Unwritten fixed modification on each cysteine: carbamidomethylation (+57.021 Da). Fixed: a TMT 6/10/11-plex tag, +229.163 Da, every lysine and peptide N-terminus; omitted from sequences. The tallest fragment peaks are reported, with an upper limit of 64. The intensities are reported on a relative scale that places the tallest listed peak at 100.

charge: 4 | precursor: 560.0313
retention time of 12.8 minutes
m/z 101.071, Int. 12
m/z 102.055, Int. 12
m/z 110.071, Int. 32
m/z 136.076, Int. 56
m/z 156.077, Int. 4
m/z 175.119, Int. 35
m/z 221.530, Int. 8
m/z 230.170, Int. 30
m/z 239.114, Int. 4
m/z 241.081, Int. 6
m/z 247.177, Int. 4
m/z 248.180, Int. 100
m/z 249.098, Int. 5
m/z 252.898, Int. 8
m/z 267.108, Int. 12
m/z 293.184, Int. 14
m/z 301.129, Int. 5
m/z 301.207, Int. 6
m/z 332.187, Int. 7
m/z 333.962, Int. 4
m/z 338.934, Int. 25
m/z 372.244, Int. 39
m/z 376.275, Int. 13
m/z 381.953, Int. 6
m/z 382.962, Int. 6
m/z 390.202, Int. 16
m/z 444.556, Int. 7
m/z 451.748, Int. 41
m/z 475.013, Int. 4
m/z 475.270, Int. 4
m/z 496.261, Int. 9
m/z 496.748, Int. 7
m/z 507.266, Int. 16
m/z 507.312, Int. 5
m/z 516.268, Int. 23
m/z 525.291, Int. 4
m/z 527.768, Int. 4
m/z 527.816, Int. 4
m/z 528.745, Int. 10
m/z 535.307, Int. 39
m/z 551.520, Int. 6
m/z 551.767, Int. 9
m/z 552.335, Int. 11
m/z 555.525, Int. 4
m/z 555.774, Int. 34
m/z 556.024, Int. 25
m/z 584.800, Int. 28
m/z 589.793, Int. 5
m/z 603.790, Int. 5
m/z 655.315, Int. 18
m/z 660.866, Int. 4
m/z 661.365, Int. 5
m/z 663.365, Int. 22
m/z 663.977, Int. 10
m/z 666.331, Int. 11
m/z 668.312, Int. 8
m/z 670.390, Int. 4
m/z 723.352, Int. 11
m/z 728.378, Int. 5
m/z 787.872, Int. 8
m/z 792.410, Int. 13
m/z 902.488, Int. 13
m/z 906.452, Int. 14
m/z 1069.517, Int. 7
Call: unassigned

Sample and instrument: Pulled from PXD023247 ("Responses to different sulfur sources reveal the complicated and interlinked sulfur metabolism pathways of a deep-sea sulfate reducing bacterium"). This sample is of Oceanidesulfovibrio marinus origin. Conditions of this sample: run type: fraction series; strain: CS1; material: cells. Enzyme: trypsin. Acquisition details: instrument Q Exactive Plus, fragmentation HCD.